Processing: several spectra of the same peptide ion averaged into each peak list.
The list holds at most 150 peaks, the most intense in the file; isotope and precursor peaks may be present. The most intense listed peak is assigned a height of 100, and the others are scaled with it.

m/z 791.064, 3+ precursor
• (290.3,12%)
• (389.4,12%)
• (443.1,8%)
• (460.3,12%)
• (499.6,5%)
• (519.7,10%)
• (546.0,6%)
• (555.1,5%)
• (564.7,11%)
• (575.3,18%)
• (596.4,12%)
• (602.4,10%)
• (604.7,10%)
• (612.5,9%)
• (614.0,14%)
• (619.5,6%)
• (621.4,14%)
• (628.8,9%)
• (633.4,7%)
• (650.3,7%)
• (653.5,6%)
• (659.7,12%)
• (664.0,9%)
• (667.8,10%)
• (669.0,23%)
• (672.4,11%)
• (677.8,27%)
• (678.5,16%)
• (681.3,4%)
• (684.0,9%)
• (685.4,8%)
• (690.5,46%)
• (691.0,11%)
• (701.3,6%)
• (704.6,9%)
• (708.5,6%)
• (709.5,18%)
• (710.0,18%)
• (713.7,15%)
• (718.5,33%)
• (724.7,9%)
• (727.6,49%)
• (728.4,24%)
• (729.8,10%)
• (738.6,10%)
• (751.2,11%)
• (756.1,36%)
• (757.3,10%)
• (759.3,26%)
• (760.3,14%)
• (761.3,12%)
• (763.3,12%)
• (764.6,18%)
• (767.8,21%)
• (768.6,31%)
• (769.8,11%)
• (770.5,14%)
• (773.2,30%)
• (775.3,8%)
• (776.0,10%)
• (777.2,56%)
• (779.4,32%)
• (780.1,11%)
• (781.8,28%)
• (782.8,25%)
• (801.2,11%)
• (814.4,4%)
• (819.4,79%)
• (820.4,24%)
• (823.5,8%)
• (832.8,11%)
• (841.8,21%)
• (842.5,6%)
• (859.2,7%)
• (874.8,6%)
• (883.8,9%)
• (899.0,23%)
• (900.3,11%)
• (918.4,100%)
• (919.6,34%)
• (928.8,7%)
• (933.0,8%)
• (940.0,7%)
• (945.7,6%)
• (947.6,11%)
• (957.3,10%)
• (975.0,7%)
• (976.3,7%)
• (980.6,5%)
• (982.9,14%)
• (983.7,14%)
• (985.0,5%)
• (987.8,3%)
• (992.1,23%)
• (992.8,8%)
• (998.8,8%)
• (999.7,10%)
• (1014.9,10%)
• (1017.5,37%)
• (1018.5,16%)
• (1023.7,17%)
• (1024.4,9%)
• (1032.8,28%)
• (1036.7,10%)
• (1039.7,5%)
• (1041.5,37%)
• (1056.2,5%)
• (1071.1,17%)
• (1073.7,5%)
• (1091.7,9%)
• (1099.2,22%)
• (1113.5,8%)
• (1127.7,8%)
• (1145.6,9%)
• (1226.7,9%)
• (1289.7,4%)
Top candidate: FVHLVSTVDDLQVVEDDAVDR, 99%
Order not fixed by the main ion series: F1-V5, S6-D10
Fragment matches: 290.3 [y2]; 389.4 [y3]; 460.3 [y4]; 575.3 [y5]; 596.4 [b5]; 614.0 [b11²⁺]; 677.8 [b12²⁺]; 690.5 [y6]; 718.5 [b13-H2O²⁺]; 727.6 [b13²⁺]; 777.2 [b14²⁺]; 819.4 [y7]; 820.4 [y7 13C]; 841.8 [b15²⁺]; 899.0 [b16²⁺]; 918.4 [y8]; 919.6 [y8 13C]; 980.6 [b9-H2O]; 992.1 [b18²⁺]; 1017.5 [y9]; 1018.5 [y9 13C]; 1041.5 [b19²⁺]; 1099.2 [b20²⁺]; 1113.5 [b10]; 1145.6 [y10]; 1226.7 [b11]

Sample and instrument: The sample originates from Schizosaccharomyces pombe. The fragments were produced by CID. MS2 resolution: low (0.5 m/z tolerance).